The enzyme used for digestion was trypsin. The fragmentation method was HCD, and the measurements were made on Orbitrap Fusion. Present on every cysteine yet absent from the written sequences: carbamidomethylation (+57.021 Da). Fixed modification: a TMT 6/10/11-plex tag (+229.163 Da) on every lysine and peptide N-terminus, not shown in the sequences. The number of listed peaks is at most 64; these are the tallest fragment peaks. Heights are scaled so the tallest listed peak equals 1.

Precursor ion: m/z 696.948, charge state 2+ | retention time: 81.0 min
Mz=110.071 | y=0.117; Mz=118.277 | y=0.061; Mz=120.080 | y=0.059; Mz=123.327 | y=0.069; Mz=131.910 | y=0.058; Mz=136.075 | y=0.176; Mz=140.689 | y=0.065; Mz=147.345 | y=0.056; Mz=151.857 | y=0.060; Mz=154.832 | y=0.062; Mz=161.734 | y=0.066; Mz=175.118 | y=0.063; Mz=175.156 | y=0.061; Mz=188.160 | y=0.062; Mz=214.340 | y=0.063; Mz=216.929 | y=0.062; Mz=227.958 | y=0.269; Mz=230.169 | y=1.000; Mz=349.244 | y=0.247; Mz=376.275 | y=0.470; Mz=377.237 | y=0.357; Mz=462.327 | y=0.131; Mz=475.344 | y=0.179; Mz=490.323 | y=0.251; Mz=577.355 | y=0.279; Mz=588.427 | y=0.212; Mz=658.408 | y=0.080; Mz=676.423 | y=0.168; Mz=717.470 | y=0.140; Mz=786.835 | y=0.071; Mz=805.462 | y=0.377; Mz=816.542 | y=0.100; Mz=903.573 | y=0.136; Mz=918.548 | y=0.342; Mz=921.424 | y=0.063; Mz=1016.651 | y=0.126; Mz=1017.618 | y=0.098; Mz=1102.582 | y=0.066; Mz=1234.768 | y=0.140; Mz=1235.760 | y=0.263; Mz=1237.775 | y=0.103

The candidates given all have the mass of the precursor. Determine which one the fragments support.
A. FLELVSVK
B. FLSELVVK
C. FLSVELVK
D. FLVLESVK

Option C: FLSVELVK.

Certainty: 0.99
Matched peaks: 120.08 -> immonium F; 230.17 -> tag ion; 349.24 -> a1; 376.28 -> y1; 377.24 -> b1; 462.33 -> a2; 475.34 -> y2; 490.32 -> b2; 577.36 -> b3; 588.43 -> y3; 658.41 -> b4-H2O; 676.42 -> b4; 717.47 -> y4; 805.46 -> b5; 816.54 -> y5; 903.57 -> y6; 918.55 -> b6; 1016.65 -> y7; 1017.62 -> b7